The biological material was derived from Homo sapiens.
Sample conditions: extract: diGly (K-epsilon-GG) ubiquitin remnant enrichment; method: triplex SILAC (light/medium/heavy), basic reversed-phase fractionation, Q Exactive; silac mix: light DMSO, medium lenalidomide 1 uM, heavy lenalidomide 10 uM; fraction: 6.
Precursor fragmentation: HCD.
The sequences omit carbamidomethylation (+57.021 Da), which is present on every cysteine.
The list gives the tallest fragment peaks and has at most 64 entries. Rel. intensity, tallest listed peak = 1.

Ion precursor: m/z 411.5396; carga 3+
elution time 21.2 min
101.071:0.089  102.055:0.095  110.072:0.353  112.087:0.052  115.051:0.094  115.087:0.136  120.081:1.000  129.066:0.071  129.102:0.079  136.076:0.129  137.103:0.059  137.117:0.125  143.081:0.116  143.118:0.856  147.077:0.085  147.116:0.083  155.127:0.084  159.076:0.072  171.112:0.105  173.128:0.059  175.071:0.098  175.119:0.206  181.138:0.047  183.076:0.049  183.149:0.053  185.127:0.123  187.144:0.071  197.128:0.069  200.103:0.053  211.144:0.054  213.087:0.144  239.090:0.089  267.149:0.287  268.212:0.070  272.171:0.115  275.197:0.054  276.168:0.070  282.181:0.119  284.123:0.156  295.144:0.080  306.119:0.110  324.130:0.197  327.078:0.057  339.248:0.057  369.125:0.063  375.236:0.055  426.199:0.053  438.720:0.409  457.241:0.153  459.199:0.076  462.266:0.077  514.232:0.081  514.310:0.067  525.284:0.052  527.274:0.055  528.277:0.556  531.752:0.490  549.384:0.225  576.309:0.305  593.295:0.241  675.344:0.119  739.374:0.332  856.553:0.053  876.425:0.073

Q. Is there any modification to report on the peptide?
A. No modification to report.

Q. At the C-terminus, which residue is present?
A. The residue is arginine (R).

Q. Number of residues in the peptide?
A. 11 residues long.

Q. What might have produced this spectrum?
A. GLGEHYNSVTR, almost certain

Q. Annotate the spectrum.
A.
ion	m/z
immonium E	102.055
immonium H	110.072
immonium R-17	112.087
immonium Y	136.076
a2	143.118
b2	171.112
y1	175.119
y2	276.168
internal GEH-18	306.119
internal GEH	324.130
y3	375.236
y7^2	438.720
y4	462.266
y9^2	531.752
y5	576.309
y6	739.374
y7	876.425

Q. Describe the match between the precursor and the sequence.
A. Referenced to the computed m/z of 411.5388, the error is +2.0 ppm.

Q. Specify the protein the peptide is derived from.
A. Deubiquitinase OTUD6B (OTUD6B, Q8N6M0), residues 273 to 283.

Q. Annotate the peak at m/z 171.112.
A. The peak at m/z 171.112 comes from b2, that is, the first 2 residues (GL), charge 1+.

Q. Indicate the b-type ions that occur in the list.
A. b2.